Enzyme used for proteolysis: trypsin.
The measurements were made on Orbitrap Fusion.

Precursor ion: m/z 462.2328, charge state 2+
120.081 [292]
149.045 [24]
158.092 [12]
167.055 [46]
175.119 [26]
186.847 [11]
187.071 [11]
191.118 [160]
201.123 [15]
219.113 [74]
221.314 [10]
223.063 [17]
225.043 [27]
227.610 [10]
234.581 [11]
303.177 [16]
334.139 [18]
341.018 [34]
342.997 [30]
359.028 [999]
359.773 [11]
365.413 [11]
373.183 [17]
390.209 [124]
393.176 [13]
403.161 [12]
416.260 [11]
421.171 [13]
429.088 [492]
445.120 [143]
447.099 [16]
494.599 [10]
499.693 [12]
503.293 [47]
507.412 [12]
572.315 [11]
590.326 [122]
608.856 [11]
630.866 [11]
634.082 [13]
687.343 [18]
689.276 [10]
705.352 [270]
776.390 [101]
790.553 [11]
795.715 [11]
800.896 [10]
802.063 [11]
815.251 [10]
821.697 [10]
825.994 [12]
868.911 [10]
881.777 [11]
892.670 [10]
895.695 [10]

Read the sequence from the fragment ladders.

The precursor has m/z 462.2328 and charge 2+, which gives a neutral mass of 922.451 Da.

y series | from C-terminus | start H2O + H+ (19.018):
y1 175.119: +156.101 = R
y ion 303.177: +128.058 = a gap (could be Q, or A + G, in either order)
y ion 390.209: +87.032 = S
y ion 503.293: +113.084 = L/I
y ion 590.326: +87.033 = S
y ion 705.352: +115.026 = D
y ion 776.390: +71.038 = A
Last y ion to MH+: 147.07 = F

b ladder from the N-terminus, baseline proton = 1.007:
b2 219.113: +218.106 = a gap (could be A + F, in either order)
b3 334.139: +115.026 = D
b4 421.171: +87.032 = S

Putting the steps together: FADSLS<gap 128.058>R. This is not a full sequence. Mass does not tell L from I, so L stands for either.

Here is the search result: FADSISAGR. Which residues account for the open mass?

128.058 Da is AG, whose residues add up to 128.059.
The peptide's calculated mass is 922.451 Da.

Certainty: 99%
Identified fragments: 120.081 [F immonium], 158.092 [y(1)-NH3], 175.119 [y(1)], 191.118 [a(2)], 219.113 [b(2)], 303.177 [y(3)], 334.139 [b(3)], 373.183 [y(4)-NH3], 390.209 [y(4)], 393.176 [a(4)], 403.161 [b(4)-H2O], 421.171 [b(4)], 503.293 [y(5)], 572.315 [y(6)-H2O], 590.326 [y(6)], 687.343 [y(7)-H2O], 705.352 [y(7)], 776.390 [y(8)]